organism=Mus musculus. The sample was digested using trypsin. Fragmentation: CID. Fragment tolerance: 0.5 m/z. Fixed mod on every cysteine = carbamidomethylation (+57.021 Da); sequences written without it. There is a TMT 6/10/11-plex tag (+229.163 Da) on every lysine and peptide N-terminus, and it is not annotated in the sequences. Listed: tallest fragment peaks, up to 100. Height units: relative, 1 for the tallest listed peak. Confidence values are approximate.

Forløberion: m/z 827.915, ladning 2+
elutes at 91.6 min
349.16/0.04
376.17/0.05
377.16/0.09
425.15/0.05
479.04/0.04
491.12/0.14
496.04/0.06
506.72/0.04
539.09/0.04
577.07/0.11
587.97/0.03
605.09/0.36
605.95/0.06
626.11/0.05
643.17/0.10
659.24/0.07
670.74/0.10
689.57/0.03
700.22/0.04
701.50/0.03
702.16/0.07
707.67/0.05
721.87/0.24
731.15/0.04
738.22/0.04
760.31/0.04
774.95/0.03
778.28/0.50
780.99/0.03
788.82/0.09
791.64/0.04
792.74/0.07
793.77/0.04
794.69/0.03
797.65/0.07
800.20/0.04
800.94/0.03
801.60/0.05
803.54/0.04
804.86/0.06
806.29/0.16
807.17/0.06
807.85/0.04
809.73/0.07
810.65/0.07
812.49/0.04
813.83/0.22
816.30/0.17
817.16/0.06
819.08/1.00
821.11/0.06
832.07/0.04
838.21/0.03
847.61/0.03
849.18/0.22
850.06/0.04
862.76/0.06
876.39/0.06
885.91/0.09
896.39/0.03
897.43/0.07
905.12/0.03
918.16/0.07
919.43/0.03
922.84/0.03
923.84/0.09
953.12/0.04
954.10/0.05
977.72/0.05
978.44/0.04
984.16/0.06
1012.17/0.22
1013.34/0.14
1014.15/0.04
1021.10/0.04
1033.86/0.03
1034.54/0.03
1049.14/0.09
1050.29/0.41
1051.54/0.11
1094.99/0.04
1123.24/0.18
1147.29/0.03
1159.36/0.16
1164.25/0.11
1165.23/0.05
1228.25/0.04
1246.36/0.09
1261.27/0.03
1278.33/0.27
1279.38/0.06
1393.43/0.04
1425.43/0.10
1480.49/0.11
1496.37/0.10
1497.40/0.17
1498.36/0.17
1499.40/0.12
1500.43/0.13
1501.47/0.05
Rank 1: FNNPFYFSFSR (99%)
Calculated monoisotopic mass: 1653.8143 Da
Explained intensity: 45%
Backbone bonds with an ion: 10 of 10
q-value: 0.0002
Organism: Mus musculus
Measured neutral mass: 1653.815 Da
Annotation:
mz,ion
819.08,prec-18^2
1050.29,y8
605.09,b3
1278.33,y10
1012.17,b6
849.18,b5
806.29,y6
1159.36,b7
1013.34,b6+i
491.12,b2
577.07,a3
1164.25,y9
1480.49,b10
643.17,y5
377.16,b1
1246.36,b8
702.16,b4
496.04,y4
605.95,b3+i
1279.38,y10+i
807.17,y6+i
1165.23,y9+i
626.11,y5-17
1393.43,b9
850.06,b5+i
479.04,y4-17
1147.29,y9-17